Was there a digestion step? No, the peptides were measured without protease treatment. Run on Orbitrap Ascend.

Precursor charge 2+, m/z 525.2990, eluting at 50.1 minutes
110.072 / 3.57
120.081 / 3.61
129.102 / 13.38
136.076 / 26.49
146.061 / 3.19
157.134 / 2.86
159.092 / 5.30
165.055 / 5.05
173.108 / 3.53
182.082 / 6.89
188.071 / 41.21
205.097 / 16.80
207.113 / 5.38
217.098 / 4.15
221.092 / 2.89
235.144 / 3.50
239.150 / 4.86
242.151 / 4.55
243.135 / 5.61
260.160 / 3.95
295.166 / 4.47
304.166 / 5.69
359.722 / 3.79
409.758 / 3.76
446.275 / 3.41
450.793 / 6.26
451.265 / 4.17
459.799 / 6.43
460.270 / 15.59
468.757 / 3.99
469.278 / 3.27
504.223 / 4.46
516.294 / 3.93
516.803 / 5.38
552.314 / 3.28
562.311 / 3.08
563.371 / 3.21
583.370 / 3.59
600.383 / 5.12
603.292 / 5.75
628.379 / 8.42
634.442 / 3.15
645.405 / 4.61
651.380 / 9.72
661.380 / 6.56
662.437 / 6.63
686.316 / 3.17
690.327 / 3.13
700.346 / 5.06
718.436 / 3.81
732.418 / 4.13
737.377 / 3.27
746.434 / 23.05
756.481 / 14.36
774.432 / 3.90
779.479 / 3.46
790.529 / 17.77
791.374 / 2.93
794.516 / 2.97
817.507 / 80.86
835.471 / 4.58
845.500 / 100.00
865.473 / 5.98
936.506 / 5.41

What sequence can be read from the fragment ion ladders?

With a charge of 2+, the precursor at m/z 525.2990 amounts to 1048.583 Da as a neutral molecule.

In the y series, reading runs from the C-terminus and begins at water plus a proton (19.018):
y1 205.097: +186.079 = W
y2 304.166: +99.069 = V
y? 737.377: +433.211 = a stretch that the mass alone does not identify
y? 865.473: +128.096 = K
y? 936.506: +71.033 = A
Last y ion to MH+: 113.08 = L/I

The b ions, taken from the N-terminus, build up from a proton (1.007):
b? 583.370: +582.363 = a stretch that the mass alone does not identify
b? 746.434: +163.064 = Y
b? 845.500: +99.066 = V
Difference between MH+ less water and the last b ion: 186.08 = W

Given the precursor mass, the b ion at 583.370 and the y ion at 737.377 break bonds that are 270.15 apart: a mass that would fit N + R

The steps fix LAK<gap 270.15>YVW, where a mass stands for residues that they leave open. L is written for L/I.

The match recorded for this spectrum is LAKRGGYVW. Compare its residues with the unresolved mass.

270.15 Da is RGG, whose residues add up to 270.144.
Whole peptide: calculated 1048.582 Da, measured 1048.583.

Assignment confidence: 99%
Peaks accounted for: 845.500 = b8+, 817.507 = a8+, 136.076 = immonium Y, 746.434 = b7+, 205.097 = y1+, 865.473 = y7+, 304.166 = y2+, 936.506 = y8+, 159.092 = immonium W, 468.757 = y8++, 516.294 = parent-H2O++, 718.436 = a7+, 583.370 = b6+, 737.377 = y6+, 157.134 = a2+
Likely interfering peptide: VRPPIVKQL, 2+, precursor 525.35. Ions: 260.160 = y2+, 563.371 = b5+, 662.437 = b6+, 790.529 = b7+, 794.516 = y7+